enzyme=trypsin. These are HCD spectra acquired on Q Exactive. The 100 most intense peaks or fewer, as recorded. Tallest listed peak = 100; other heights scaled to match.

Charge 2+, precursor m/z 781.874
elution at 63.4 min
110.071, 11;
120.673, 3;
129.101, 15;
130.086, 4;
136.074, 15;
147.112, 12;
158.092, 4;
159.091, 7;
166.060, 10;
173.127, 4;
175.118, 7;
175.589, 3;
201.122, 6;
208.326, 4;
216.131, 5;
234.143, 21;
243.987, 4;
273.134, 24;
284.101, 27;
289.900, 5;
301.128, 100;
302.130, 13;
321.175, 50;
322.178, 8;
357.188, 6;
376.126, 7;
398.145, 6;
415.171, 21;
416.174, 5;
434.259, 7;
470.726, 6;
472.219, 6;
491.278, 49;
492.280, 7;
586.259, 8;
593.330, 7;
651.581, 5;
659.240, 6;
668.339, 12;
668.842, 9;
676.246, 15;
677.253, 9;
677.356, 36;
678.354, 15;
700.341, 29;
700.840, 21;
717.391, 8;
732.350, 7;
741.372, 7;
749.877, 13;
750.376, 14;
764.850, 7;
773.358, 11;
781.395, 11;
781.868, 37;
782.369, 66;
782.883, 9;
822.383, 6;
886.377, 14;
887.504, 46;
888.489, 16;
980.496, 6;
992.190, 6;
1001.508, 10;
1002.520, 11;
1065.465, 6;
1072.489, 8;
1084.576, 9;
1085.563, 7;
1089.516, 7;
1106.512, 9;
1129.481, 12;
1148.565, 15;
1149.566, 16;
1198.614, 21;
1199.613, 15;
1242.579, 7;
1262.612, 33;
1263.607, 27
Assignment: YHNM(+15.99)NPIWGISSK
Chance of being right: 99%
Formula: C70H103N19O20S
Calculated mass: 1561.7347 Da
Intensity explained: 77%
Cleavages seen: 10 of 12
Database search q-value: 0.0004
Order taken from the database: M4-N5, P6-I7
Peak labels:
y1: 147.112
y2: 234.143
y3: 321.175
y4: 434.259
y5: 491.278
y6: 677.356
y8: 887.504
y10: 1148.565
y11: 1262.612
y12^2: 700.341
b2: 301.128
b3: 415.171
b5: 676.246
b7: 886.377
b9: 1129.481
b10: 1242.579
y1-H2O: 129.101
y1-NH3: 130.086
y2-H2O: 216.131
y10-CH4SO: 1084.576
y11-CH4SO: 1198.614
y12-CH4SO^2: 668.339
b3-NH3: 398.145
b7-CH4SO: 822.383
a2: 273.134
parent-NH3^2: 773.358
parent^2: 781.868
int(IS-CO): 173.127
int(IS): 201.122
int(IWG): 357.188
int(NM(+15.99)N): 376.126
int(M(+15.99)NPI): 472.219
imm H: 110.071
imm Y: 136.074
imm W: 159.091
b2 isotope: 302.130
y3 isotope: 322.178
b3 isotope: 416.174
y5 isotope: 492.280
y12-CH4SO^2 isotope: 668.842
b5 isotope: 677.253
y6 isotope: 678.354
y12^2 isotope: 700.840
parent^2 isotope: 782.369
y10 isotope: 1149.566
y11-CH4SO isotope: 1199.613
y11 isotope: 1263.607